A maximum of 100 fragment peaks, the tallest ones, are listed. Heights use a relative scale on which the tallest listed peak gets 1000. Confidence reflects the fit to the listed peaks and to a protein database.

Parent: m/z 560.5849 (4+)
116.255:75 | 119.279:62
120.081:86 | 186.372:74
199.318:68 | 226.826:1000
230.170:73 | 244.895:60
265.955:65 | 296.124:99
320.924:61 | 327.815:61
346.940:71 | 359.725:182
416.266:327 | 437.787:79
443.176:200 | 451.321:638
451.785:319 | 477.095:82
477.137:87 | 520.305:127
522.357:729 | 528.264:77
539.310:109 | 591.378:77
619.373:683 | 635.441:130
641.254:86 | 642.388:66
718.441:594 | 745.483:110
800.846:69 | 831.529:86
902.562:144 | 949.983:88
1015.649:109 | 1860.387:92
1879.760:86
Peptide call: [TMTpro]-TGGVVLALFPSEELAK[TMTpro]
ID confidence: 99%
Modifications: a TMTpro tag on the N-terminus and a TMTpro tag on K16
Elemental formula: C91[13C]14H173N19[15N]4O29
Precursor mass error: -0.7 ppm
Share of listed intensity explained: 51%
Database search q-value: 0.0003
Protein match: VOC domain-containing protein (Bd3632, Q6MHB8)
Species: Bdellovibrio bacteriovorus
Observed mass: 2238.310 Da
Residues the ladder does not order: T1-G3, P10-E13
Peak assignments: 522.36: y2, 619.37: b4, 451.32: y1, 718.44: b5, 443.18: PSEE internal, 902.56: b7, 635.44: y3, 520.31: b3, 1015.65: b8, 539.31: y7++, 831.53: b6, 120.08: immonium F, 591.38: a4

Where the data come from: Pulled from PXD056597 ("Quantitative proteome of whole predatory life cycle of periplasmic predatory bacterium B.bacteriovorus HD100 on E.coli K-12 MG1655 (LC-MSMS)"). This one is from Bdellovibrio bacteriovorus HD100. Sample details: strain: HD100 and K-12 MG1655; material: cell pellet; genotype: wild type; medium: Ca/HEPES buffer. The peptides come from proteins digested with trypsin. The spectra were recorded on Orbitrap Fusion Lumos.